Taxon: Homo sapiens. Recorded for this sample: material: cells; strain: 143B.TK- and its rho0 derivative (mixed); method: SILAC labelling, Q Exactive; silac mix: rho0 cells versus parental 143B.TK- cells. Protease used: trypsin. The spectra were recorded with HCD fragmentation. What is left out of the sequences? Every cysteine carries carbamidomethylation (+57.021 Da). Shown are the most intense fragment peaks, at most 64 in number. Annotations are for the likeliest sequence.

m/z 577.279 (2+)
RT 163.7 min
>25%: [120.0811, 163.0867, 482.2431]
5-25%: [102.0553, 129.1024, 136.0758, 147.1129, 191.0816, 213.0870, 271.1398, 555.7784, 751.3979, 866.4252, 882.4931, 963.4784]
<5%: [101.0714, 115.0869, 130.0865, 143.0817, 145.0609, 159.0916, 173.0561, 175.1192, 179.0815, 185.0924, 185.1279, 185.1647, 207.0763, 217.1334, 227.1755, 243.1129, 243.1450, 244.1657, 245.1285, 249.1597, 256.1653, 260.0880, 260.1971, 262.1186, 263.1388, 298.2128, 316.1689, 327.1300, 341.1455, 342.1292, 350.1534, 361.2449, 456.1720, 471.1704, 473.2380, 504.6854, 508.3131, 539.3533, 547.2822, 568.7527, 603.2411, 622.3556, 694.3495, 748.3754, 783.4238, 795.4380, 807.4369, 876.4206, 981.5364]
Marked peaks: 147.1129 y(1) +K; 260.1971 y(2) +L; 361.2449 y(3) +T; 508.3131 y(4) +F; 622.3556 y(5) +N; 751.3979 y(6) +E; 866.4252 y(7) +D; 963.4784 y(8) +P; 482.2431 y(8) 2+; 191.0816 b(1) +(+43.01)-F; 129.1024 y(1)-H2O; 130.0865 y(1)-NH3; 473.2380 y(8)-H2O 2+; 163.0867 a(1); 185.0924 PD-CO internal; 213.0870 PD internal; 262.1186 NF internal; 342.1292 PDE internal; 456.1720 PDEN internal; 603.2411 PDENF internal; 102.0553 imm E; 120.0811 imm F
Matches:
- (+43.01)-FPDENFTLK: 99%
Chemical formula: C53H76N12O17
Bonds covered: 8 of 8
Source protein: Peptidyl-prolyl cis-trans isomerase F, mitochondrial (PPIF, P30405)
Residues: 125-133
Organism: Homo sapiens